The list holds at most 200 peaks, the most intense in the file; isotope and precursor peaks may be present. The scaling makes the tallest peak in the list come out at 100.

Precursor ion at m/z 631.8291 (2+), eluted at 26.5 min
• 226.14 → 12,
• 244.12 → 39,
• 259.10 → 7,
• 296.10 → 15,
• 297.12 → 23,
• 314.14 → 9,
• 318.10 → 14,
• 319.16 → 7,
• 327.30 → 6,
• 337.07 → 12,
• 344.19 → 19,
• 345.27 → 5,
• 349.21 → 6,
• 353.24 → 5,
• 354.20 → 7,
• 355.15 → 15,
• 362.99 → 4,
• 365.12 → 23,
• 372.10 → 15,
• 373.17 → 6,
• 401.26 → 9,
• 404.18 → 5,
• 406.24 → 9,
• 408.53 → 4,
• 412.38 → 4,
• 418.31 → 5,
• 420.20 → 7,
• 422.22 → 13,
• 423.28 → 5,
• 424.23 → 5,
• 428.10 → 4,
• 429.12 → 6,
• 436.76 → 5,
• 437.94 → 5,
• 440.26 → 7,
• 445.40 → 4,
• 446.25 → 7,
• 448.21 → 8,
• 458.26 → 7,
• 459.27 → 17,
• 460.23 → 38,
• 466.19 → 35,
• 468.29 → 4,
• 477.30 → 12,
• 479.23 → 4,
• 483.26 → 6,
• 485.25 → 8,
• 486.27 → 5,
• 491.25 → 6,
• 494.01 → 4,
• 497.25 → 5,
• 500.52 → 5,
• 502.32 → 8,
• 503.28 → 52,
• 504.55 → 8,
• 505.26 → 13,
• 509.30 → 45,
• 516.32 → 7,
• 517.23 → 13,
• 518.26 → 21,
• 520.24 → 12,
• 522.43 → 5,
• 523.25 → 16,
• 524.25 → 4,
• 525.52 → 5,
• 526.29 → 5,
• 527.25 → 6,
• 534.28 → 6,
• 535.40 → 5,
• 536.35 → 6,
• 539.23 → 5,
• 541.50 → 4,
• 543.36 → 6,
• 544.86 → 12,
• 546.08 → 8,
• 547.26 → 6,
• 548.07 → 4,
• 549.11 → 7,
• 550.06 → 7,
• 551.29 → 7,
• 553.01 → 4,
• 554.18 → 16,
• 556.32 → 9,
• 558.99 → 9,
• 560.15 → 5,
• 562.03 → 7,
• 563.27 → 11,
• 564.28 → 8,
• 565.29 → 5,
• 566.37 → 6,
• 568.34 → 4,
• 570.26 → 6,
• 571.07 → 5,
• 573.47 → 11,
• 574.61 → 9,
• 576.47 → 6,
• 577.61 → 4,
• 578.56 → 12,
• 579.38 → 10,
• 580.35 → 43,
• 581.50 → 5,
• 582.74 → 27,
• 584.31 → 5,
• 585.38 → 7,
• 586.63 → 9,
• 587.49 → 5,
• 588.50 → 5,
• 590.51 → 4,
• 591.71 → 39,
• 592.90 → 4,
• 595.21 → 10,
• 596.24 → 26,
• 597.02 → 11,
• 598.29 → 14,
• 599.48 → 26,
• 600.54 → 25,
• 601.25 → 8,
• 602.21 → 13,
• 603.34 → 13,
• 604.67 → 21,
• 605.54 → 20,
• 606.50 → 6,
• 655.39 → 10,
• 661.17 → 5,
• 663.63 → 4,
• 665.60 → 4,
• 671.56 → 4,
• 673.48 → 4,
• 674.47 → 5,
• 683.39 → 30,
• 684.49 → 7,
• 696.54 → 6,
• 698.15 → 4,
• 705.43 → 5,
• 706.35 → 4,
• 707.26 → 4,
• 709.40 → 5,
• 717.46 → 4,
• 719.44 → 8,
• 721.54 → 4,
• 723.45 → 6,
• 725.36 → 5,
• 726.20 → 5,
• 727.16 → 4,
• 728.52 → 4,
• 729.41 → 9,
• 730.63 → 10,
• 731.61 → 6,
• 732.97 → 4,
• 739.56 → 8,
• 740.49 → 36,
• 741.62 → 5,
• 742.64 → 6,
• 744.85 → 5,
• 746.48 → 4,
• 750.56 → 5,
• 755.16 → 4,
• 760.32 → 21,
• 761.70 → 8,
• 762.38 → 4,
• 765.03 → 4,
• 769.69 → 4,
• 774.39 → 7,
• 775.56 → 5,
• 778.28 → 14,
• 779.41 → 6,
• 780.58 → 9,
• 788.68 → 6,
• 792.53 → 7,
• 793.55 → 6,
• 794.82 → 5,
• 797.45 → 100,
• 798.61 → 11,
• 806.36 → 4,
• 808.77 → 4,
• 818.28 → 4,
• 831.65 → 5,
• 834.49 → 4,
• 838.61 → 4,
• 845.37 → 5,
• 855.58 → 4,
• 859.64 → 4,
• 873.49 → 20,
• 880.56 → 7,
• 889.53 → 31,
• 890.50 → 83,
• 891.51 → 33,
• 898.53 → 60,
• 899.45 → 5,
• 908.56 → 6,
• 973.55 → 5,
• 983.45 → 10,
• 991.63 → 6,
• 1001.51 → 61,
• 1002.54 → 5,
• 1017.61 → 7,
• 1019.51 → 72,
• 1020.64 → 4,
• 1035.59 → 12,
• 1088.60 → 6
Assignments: 226.14 (y2-H2O) | 244.12 (y2) | 337.07 (a3) | 365.12 (b3) | 372.10 (y3) | 448.21 (b4-H2O) | 466.19 (b4) | 485.25 (y4) | 505.26 (b5-H2O) | 518.26 (y10 2+) | 523.25 (b5) | 524.25 (b5 M+1) | 556.32 (y5) | 602.21 (b6-H2O) | 707.26 (b7) | 740.49 (y7) | 741.62 (y7 M+1) | 760.32 (b8-H2O) | 778.28 (b8) | 797.45 (y8) | 798.61 (y8 M+1) | 873.49 (b9-H2O) | 898.53 (y9) | 899.45 (y9 M+1) | 1001.51 (b10-H2O) | 1019.51 (b10) | 1020.64 (b10 M+1) | 1035.59 (y10)
Peptide matches:
* [Formyl]-QAHTGPSALQPK (confidence 90%)
Modified residues: formylation on the N-terminus
Chemical formula: C54H87N17O18
Precursor mass error: +1.7 ppm
Backbone bonds with an ion: 8 of 11
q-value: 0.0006
Measured neutral mass: 1261.644 Da

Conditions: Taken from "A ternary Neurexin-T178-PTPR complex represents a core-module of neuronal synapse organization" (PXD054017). The study's record names Mus musculus and Rattus norvegicus. Recorded for this sample: material: brain membrane fraction; treatment: affinity purification with anti-RTN4R; method: Orbitrap Elite, CID top10. Proteolytic enzyme: trypsin. Fragment masses are of low resolution, good to about 0.5 m/z.